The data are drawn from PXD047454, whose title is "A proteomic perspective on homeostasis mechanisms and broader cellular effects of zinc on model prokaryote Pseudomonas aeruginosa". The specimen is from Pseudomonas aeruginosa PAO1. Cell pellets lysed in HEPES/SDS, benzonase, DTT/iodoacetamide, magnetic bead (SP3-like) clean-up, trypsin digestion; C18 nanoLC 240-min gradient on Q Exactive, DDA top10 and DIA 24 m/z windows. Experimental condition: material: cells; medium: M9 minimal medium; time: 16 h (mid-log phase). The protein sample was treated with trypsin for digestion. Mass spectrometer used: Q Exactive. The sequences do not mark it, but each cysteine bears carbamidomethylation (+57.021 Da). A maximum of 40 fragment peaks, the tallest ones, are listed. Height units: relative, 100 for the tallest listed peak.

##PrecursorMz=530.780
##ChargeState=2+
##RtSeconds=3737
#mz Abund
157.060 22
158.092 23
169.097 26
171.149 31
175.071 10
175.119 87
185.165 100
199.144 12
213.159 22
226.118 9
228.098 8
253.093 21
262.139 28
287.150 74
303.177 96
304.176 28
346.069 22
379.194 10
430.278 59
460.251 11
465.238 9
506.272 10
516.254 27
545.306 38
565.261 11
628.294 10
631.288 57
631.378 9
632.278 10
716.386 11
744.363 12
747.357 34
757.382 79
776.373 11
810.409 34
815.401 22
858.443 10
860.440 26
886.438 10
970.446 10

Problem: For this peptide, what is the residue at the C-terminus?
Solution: R = arginine.

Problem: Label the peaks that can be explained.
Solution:
175.119 → y1
757.382 → y7
287.150 → b2-NH3
430.278 → y4
545.306 → y5
304.176 → b2
516.254 → b4
158.092 → y1-NH3
815.401 → b7
744.363 → b6
379.194 → y7++
858.443 → a8
886.438 → b8

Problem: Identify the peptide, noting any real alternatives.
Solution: FRPDDLAAR
Chance of being right: 0.99
Lower-ranked matches: none

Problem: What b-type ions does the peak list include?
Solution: b2, b4, b6, b7 and b8.